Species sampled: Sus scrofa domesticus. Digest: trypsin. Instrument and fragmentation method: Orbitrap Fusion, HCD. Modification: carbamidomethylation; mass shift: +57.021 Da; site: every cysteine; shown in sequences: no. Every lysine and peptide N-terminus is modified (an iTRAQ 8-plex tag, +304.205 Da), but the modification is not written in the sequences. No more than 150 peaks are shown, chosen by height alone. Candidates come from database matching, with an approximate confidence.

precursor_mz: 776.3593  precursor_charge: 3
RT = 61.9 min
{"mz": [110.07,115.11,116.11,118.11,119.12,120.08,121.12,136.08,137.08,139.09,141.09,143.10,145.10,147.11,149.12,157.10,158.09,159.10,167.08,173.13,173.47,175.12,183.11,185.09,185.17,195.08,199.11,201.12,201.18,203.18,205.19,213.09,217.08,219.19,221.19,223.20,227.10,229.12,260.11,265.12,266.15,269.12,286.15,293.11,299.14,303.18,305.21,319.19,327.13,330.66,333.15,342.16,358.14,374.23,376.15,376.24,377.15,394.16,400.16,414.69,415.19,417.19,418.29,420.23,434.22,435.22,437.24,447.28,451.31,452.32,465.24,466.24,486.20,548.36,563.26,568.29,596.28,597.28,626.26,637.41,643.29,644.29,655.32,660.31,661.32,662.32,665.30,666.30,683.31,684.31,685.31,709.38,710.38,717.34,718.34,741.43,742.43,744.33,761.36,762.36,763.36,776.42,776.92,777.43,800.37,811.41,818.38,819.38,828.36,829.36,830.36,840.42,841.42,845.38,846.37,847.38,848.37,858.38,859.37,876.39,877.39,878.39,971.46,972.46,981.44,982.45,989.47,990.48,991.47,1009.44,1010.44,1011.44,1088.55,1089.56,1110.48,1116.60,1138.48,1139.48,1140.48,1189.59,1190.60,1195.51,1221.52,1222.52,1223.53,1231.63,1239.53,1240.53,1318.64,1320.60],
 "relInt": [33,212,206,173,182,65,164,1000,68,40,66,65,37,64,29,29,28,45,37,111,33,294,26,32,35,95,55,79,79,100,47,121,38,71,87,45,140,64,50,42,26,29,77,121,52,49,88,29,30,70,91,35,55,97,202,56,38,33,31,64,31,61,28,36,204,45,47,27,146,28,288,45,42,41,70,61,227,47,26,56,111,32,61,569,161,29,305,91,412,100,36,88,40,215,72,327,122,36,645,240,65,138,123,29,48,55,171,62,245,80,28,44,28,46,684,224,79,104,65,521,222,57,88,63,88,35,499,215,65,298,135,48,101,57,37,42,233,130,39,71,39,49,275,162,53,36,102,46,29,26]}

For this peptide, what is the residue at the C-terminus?
Arginine, written R.

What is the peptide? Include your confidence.
1. CMSYYETVLDTPEMQR (high)

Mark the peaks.
136.08 imm. Y; 846.37 b_4; 761.36 y_6; 660.31 y_5; 876.39 y_7; 989.47 y_8; 683.31 b_3; 665.30 b_3-H2O; 1009.44 b_5; 175.12 y_1; 465.24 b_1; 1221.52 b_7-H2O; 828.36 b_4-H2O; 762.36 y_6 iso1; 1138.48 b_6; 596.28 b_2; 847.38 b_4 iso1; 877.39 y_7 iso1; 990.48 y_8 iso1; 115.11 reporter ion; 116.11 reporter ion; 434.22 y_3; 376.15 internal YET-H2O; 119.12 reporter ion; 118.11 reporter ion; 818.38 a_4; 121.12 reporter ion; 1222.52 b_7-H2O iso1; 661.32 y_5 iso1; 227.10 internal PE; 1010.44 b_5 iso1; 1139.48 b_6 iso1; 293.11 internal YE; 173.13 internal TV-CO; 643.29 y_5-NH3; 858.38 y_7-H2O; 1239.53 b_7; 1088.55 y_9; 684.31 b_3 iso1; 666.30 b_3-H2O iso1; 971.46 y_8-H2O; 981.44 a_5; 829.36 b_4-H2O iso1; 201.12 internal TV; 848.37 b_4 iso2; 286.15 y_2-NH3; 1189.59 y_10; 563.26 y_4; 330.66 y_5(2+); 137.08 imm. Y iso1; 991.47 y_8 iso2; 763.36 y_6 iso2; 229.12 internal LD; 972.46 y_8-H2O iso1; 819.38 a_4 iso1; 568.29 a_2; 655.32 a_3; 417.19 y_3-NH3; 1089.56 y_9 iso1; 878.39 y_7 iso2; 358.14 internal PEM; 199.11 internal TP; 1223.53 b_7-H2O iso2; 299.14 internal YY-CO; 260.11 internal MQ; 303.18 y_2; 1011.44 b_5 iso2; 437.24 a_1; 1240.53 b_7 iso1; 435.22 y_3 iso1; 466.24 b_1 iso1; 486.20 internal PEMQ; 265.12 internal YE-CO; 1190.60 y_10 iso1; 1140.48 b_6 iso2; 217.08 internal DT; 377.15 internal YET-H2O iso1; 685.31 b_3 iso2; 744.33 y_6-NH3; 982.45 a_5 iso1; 394.16 internal YET; 644.29 y_5-NH3 iso1; 327.13 internal YY; 662.32 y_5 iso2; 1318.64 y_11; 158.09 y_1-NH3; 830.36 b_4-H2O iso2; 1320.60 b_8-H2O; 183.11 internal TV-H2O

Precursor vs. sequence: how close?
We calculate m/z 776.3602, so the error is -1.1 ppm.

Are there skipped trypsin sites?
The peptide contains none.

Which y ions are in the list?
y1, y2, y3, y4, y5, y6, y7, y8, y9, y10 and y11.